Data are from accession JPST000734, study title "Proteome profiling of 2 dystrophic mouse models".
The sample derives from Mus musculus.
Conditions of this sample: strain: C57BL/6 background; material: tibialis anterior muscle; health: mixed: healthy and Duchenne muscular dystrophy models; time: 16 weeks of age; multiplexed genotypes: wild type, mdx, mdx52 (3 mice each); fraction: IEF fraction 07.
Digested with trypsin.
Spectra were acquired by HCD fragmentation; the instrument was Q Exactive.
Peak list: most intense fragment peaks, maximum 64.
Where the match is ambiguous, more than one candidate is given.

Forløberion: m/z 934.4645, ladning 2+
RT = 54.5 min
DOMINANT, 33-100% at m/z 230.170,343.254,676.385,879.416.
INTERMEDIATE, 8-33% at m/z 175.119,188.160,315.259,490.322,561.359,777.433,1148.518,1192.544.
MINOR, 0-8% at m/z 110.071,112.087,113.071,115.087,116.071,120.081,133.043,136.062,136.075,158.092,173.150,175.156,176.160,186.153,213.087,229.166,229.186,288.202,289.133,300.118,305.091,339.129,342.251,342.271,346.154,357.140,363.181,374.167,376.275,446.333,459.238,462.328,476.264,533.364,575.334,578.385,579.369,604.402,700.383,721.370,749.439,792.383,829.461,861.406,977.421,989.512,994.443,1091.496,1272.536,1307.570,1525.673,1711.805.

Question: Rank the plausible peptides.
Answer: [TMT6plex]-IFAN[Deamidated]TPDSGC[Carbamidomethyl]VLGMR
Est. probability: 0.99

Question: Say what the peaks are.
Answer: intact tag (230.170), b4+ (676.385), b1+ (343.254), y8+ (879.416), a1+ (315.259), b2+ (490.322), y11+ (1192.544), y1+ (175.119), b3+ (561.359), b5+ (777.433), y10+ (1091.496), a2+ (462.328), y4-NH3+ (459.238), imm. F (120.081), y1-NH3+ (158.092), y12+ (1307.570), y3+ (363.181), a3+ (533.364), int(PDSG) (357.140), y9+ (994.443), y9-NH3+ (977.421), int(PD) (213.087), y4+ (476.264), y3-NH3+ (346.154), b7+ (989.512), imm. C(cam) (133.043), imm. R-NH3 (112.087), y14+ (1525.673), y5+ (575.334), int(SGC[Carbamidomethyl]) (305.091), y2-NH3+ (289.133), y7+ (792.383), int(PDS) (300.118), a5+ (749.439), y8-H2O+ (861.406)

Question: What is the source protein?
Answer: ATP-dependent 6-phosphofructokinase, muscle type (Pfkm, P47857), residues 700 to 714.

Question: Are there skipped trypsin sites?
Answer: No missed sites.